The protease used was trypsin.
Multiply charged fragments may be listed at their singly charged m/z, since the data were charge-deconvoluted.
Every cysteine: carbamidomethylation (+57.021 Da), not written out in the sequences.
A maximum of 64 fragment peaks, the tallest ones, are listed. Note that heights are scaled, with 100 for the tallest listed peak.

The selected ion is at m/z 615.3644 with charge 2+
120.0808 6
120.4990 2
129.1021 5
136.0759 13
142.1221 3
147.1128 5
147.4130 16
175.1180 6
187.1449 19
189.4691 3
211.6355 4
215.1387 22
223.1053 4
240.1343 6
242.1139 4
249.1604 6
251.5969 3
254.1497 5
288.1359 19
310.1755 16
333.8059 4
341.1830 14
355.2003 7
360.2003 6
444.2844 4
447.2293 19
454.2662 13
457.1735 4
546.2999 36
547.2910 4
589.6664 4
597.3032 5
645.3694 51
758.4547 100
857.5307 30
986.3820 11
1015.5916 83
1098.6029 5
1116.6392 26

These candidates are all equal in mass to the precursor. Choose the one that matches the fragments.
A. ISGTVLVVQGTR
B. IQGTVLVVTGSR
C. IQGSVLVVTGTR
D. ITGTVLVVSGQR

D fits best. Matched b and y ions stand at 2 for A, 2 for B, 2 for C and 10 for D.

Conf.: secure, 99%
Peaks accounted for: y1 175.1180, a2 187.1449, b2 215.1387, b3-H2O 254.1497, b4-H2O 355.2003, y3 360.2003, y4 447.2293, b5-H2O 454.2662, y5 546.2999, y6 645.3694, y7 758.4547, y8 857.5307, y10 1015.5916, y11 1116.6392